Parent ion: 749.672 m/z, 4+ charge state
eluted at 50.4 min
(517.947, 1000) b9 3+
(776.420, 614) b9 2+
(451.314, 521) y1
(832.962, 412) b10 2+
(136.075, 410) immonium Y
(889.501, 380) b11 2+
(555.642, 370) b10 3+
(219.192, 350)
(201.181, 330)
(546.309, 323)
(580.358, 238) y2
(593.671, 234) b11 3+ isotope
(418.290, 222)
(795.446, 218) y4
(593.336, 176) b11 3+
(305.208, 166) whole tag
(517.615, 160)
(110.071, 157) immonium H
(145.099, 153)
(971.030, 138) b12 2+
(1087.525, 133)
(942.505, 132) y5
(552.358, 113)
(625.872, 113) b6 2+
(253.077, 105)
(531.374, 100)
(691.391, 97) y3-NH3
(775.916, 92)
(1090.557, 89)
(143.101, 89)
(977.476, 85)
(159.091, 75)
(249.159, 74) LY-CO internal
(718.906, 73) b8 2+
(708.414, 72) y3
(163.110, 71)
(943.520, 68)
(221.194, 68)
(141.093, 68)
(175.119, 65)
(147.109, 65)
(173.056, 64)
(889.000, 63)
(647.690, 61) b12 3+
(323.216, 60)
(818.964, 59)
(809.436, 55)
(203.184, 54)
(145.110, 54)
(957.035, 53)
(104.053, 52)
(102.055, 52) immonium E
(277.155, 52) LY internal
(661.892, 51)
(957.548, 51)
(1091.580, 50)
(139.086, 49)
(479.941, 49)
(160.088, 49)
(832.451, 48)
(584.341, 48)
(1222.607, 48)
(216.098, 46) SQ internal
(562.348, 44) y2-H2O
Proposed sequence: (+304.21)-K(+304.21)GYVGHADDILYLFSQEK(+304.21) - confident
Modified residues: an iTRAQ 8-plex tag on the N-terminus, an iTRAQ 8-plex tag on K1 and an iTRAQ 8-plex tag on K18
Chemical formula: C117[13C]21H215N32[15N]3O38
Monoisotopic mass: 2994.6583 Da
Intensity explained: 61%
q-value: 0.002
Observed mass: 2994.659 Da

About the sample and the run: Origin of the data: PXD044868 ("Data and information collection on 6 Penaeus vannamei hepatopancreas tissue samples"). In terms of species, the sample is from Penaeus vannamei. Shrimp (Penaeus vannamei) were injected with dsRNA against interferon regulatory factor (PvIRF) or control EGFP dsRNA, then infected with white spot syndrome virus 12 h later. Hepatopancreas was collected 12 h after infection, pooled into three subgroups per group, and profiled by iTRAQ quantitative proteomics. Hepatopancreas protein extraction, iTRAQ labelling of pooled subgroups (3 per group), LC-MS/MS on a Q Exactive HF. Sample details: material: hepatopancreas; treatment: white spot syndrome virus infection; time: 12 h post infection. Cleaved with trypsin. Instrument of acquisition: Q Exactive HF.